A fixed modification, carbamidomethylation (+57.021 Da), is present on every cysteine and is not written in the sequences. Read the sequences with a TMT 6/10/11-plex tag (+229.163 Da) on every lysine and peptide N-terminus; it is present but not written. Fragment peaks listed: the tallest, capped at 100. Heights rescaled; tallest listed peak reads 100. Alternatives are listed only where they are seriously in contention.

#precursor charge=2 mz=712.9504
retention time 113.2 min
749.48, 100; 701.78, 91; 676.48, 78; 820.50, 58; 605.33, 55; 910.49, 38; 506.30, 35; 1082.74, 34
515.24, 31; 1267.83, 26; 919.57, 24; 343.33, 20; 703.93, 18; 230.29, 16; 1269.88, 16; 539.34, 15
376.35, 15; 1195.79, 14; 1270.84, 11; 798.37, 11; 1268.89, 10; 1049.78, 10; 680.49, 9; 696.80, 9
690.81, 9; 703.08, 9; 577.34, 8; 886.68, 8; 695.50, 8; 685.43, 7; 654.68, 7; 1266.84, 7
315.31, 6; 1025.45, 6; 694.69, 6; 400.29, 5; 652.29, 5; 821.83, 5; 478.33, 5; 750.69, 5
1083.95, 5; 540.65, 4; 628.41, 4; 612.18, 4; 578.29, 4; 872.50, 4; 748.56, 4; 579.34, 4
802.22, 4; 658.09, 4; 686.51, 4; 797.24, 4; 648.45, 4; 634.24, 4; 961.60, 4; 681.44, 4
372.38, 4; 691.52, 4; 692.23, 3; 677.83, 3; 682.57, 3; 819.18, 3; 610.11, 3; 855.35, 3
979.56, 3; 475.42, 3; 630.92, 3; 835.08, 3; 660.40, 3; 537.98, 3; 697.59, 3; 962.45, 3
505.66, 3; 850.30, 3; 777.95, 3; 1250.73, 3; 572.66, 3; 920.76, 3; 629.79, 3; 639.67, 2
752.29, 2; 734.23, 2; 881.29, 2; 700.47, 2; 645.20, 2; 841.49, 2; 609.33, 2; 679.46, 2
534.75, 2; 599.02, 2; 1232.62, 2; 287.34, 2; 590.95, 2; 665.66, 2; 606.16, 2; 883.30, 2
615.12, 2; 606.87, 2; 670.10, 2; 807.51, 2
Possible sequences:
#1 LYVAPLYK (confident)
Precursor mass error: +1.2 ppm
Cleavages seen: 7 of 7
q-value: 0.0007
From protein: Dynein heavy chain 6 (PAPYR_5075, A0ABQ8UIG7)
Protein positions: 4408-4415
Protein's organism: Paratrimastix pyriformis
Precursor neutral mass: 1423.886 Da
Order not shown by the fragments: none
Annotated peaks: a1 315.31 | b1 343.33 | y1 376.35 | a2 478.33 | b2 506.30 | y2 539.34 | a3 577.34 | b3 605.33 | b3 isotope 606.16 | y3 652.29 | b4 676.48 | parent-H2O 2+ 703.93 | y4 749.48 | y5 820.50 | b6 886.68 | y6 919.57 | y6 isotope 920.76 | b7 1049.78 | y7 1082.74

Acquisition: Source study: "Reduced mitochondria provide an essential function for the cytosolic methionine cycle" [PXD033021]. The sample was prepared from Paratrimastix pyriformis. Sample details: material: cells; tmt channels: differential centrifugation subcellular fractions (LOPIT). Digestion was done with trypsin. Note that the data were acquired on Orbitrap Fusion with CID fragmentation. The fragment scans are low resolution (about ±0.5 m/z).